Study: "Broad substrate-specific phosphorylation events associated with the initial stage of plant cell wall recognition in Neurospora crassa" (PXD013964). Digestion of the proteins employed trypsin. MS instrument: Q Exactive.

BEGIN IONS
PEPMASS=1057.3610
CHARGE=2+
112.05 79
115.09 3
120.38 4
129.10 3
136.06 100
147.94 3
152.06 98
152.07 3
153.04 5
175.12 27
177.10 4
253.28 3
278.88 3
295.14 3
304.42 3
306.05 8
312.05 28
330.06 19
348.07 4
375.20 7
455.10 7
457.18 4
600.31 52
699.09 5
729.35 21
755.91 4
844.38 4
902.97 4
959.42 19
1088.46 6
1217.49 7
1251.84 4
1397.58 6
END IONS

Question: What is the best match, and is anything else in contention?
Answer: GFS[Phospho]NS[Phospho]PM[Oxidation]EEDDEPQAER (firm)

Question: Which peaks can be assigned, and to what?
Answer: 175.12 [y1], 177.10 [a2], 375.20 [y3], 600.31 [y5], 729.35 [y6], 844.38 [y7], 959.42 [y8], 1088.46 [y9], 1217.49 [y10], 1397.58 [y12-CH4SO]

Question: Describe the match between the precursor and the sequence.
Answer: By calculation the m/z is 1057.3583, which means an error of +2.5 ppm.

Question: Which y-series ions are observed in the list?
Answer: y1, y3, y5, y6, y7, y8, y9 and y10.

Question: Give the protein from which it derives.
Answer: DnaJ family protein (NCU07414, Q7S1F9), residues 392 to 408.